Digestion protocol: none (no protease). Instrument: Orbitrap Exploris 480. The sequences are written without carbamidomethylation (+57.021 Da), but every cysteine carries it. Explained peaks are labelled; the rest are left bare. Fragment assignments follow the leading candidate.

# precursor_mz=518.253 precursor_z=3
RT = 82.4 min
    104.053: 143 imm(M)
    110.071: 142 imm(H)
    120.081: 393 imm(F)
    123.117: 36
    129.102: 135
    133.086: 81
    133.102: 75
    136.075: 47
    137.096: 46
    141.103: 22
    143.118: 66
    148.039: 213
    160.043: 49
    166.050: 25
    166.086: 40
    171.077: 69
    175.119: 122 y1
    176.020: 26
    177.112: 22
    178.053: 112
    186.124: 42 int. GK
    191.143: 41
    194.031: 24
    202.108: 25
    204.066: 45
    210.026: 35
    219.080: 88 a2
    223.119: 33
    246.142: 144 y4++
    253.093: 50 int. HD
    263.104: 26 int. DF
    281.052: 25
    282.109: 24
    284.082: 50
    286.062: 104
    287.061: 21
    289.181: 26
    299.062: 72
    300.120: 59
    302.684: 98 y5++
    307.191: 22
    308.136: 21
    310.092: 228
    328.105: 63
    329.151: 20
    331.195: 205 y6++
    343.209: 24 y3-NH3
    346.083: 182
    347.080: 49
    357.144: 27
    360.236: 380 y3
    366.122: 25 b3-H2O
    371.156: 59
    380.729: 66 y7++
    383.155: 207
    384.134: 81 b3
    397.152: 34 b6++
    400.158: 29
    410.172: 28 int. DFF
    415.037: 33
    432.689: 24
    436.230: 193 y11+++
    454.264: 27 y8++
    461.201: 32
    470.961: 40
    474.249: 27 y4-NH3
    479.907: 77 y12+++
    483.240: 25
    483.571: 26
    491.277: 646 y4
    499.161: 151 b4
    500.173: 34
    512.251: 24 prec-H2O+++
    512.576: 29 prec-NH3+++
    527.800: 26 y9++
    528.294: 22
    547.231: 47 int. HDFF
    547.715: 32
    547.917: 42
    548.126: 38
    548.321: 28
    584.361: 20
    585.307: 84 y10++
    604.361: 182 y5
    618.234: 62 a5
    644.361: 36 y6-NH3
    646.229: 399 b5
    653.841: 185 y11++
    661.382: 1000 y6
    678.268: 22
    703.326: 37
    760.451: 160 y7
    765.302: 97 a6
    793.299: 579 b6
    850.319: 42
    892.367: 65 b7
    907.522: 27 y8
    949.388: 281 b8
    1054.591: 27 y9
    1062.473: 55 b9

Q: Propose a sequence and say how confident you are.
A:
1) DMHDFFVGLMGKR, 99%